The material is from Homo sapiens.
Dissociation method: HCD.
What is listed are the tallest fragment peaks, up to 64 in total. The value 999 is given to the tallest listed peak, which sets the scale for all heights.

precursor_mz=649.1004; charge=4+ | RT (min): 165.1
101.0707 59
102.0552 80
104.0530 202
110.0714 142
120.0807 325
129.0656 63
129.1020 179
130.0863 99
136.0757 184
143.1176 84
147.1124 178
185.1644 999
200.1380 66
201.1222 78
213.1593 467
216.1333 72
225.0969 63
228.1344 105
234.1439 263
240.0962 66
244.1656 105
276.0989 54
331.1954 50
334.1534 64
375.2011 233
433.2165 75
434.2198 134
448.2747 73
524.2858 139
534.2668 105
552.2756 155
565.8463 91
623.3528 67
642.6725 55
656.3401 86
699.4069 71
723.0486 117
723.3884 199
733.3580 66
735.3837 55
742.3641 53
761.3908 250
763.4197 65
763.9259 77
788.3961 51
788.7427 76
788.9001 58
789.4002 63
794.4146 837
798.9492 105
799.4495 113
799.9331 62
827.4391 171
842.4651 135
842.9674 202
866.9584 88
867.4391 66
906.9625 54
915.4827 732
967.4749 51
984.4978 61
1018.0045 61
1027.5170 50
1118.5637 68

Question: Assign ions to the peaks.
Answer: 147.11 -> y1, 234.14 -> y2, 448.27 -> y4, 565.85 -> y10²⁺, 623.35 -> y11²⁺, 788.90 -> y14²⁺, 866.96 -> y16²⁺, 915.48 -> y17²⁺, 656.34 -> y18³⁺, 1027.52 -> y19²⁺, 723.05 -> y20³⁺, 761.39 -> y21³⁺, 794.41 -> y22³⁺, 827.44 -> y23³⁺, 213.16 -> b2, 967.47 -> b18²⁺, 129.10 -> y1-H2O, 130.09 -> y1-NH3, 216.13 -> y2-H2O, 906.96 -> y17-NH3²⁺, 185.16 -> a2, 200.14 -> int. QV-CO, 201.12 -> int. LS, 225.10 -> int. SH, 228.13 -> int. QV, 101.07 -> imm. Q, 102.06 -> imm. E, 110.07 -> imm. H, 723.39 -> y20³⁺ 13C, 789.40 -> y14²⁺ 13C

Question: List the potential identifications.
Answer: {"IVVDLSHPGVSEDDQVSRLVTISK": "high, 99%"}

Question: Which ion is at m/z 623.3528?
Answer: Peak at m/z 623.3528, assigned y11²⁺: the last 11 residues (DQVSRLVTISK), charge 2+.

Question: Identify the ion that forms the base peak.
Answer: Ion a2 is the peak at m/z 185.1644: the first 2 residues (IV), charge 1+, minus CO.

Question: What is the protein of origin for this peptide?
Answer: UDP-glucose 6-dehydrogenase (UGDH, O60701), residues 376 to 399.

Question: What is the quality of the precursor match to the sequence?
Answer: Calculation gives m/z 649.1013, hence an error of -1.3 ppm.